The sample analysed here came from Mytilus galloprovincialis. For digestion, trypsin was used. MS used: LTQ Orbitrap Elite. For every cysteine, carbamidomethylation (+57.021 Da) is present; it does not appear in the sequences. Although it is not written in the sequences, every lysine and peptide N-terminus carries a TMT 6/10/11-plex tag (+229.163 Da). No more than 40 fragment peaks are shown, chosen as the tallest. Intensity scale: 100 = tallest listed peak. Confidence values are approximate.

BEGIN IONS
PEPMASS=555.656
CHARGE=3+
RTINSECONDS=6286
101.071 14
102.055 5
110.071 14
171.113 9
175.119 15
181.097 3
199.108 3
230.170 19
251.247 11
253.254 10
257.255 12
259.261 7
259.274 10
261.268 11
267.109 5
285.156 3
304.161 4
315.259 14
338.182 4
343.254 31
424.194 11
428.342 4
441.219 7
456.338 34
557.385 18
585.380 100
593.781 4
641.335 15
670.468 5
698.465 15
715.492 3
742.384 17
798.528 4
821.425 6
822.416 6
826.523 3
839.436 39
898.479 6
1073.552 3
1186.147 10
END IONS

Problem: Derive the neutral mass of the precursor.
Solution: Evaluating 3 × (m/z − 1.00728) gives 1663.946 Da.

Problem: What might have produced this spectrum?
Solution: ILELQPTSLHER - 99%

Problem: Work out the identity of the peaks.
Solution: 101.071 (immonium Q), 102.055 (immonium E), 110.071 (immonium H), 171.113 (internal-PT-28), 175.119 (y(1)), 181.097 (internal-PT-18), 199.108 (internal-PT), 230.170 (intact tag), 267.109 (internal-HE), 304.161 (y(2)), 315.259 (a(1)), 338.182 (internal-SLH), 343.254 (b(1)), 424.194 (y(3)-17), 428.342 (a(2)), 441.219 (y(3)), 456.338 (b(2)), 557.385 (a(3)), 585.380 (b(3)), 641.335 (y(5)), 670.468 (a(4)), 698.465 (b(4)), 742.384 (y(6)), 798.528 (a(5)), 821.425 (y(7)-18), 822.416 (y(7)-17), 826.523 (b(5)), 839.436 (y(7))

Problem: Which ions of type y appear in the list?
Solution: y1, y2, y3, y5, y6 and y7.

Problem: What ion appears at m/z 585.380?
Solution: m/z: 585.380 | Ion: b(3) | Description: the first 3 residues (ILE), charge 1+

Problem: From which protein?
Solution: D-fructose-1,6-bisphosphate 1-phosphohydrolase (MGAL_10B007825, A0A8B6DL23), residues 167 to 178.

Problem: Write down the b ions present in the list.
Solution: b1, b2, b3, b4 and b5.